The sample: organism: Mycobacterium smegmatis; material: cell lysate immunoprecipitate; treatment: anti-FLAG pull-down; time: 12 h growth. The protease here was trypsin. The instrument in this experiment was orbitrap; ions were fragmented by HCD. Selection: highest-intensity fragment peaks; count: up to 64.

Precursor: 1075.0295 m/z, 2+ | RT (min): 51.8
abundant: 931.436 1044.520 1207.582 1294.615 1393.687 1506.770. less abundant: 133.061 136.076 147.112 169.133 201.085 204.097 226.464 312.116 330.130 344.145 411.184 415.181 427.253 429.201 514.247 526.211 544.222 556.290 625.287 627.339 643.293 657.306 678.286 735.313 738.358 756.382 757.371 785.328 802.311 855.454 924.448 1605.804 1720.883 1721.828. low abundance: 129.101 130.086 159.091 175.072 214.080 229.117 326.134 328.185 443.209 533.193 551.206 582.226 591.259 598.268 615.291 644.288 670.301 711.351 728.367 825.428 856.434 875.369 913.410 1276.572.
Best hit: EAEVDVLVSYLPVGSEEADK, probability 99%
Mods: none; Chemical formula: C94H149N21O36; Monoisotopic mass: 2148.0474 Da; Share of listed intensity explained: 78%; Backbone bonds with an ion: 14 of 19; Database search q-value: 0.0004; Observed mass: 2148.044 Da; Residues the ladder does not order: E1-A2, P12-V13, E16-D19
Explained peaks: 129.10 is y_1-H2O; 130.09 is y_1-NH3; 136.08 is imm(Y); 147.11 is y_1; 201.09 is b_2; 229.12 is internal-EV; 312.12 is b_3-H2O; 326.13 is internal-EVD-H2O; 328.19 is internal-DVL; 330.13 is b_3; 344.15 is internal-EVD; 411.18 is b_4-H2O; 415.18 is internal-AEVD; 427.25 is internal-VDVL; 429.20 is b_4; 514.25 is y_10-NH3++; 526.21 is b_5-H2O; 544.22 is b_5; 591.26 is y_5; 625.29 is b_6-H2O; 643.29 is b_6; 678.29 is y_6; 735.31 is y_7; 738.36 is b_7-H2O; 756.38 is b_7; 855.45 is b_8; 913.41 is y_9-H2O; 931.44 is y_9; 1044.52 is y_10; 1207.58 is y_11; 1294.62 is y_12; 1393.69 is y_13; 1506.77 is y_14; 1720.88 is y_16